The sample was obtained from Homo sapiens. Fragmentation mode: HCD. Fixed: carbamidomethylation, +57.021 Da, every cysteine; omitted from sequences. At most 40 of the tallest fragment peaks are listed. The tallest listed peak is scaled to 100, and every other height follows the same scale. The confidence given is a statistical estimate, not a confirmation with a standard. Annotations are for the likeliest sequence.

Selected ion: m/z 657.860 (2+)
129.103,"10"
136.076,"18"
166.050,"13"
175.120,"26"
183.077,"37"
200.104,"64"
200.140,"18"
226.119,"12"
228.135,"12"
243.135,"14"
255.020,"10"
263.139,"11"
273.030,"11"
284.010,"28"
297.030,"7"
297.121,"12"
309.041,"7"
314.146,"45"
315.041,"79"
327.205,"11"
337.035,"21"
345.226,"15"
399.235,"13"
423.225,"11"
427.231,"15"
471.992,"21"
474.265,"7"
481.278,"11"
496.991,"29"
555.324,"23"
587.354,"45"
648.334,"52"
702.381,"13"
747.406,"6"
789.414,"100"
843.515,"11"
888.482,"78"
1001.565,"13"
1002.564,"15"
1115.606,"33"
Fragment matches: 175.120 y1, 345.226 y3, 474.265 y4, 587.354 y5, 702.381 y6, 789.414 y7, 888.482 y8, 1001.565 y9, 1115.606 y10, 200.104 b2, 314.146 b3, 427.231 b4, 183.077 b2-NH3, 297.121 b3-NH3, 399.235 a4, 200.140 internal NL-CO, 228.135 internal NL, 243.135 internal IE, 327.205 internal NLV, 1002.564 y9 13C
Peptide candidates:
1. AQNLVSDIEAVR | 90%
Calculated monoisotopic mass: 1313.6939 Da
Explained intensity: 60%
Bond coverage: 9 of 11
Species: Homo sapiens
Measured neutral mass: 1313.705 Da
Order taken from the database: A1-Q2, A10-V11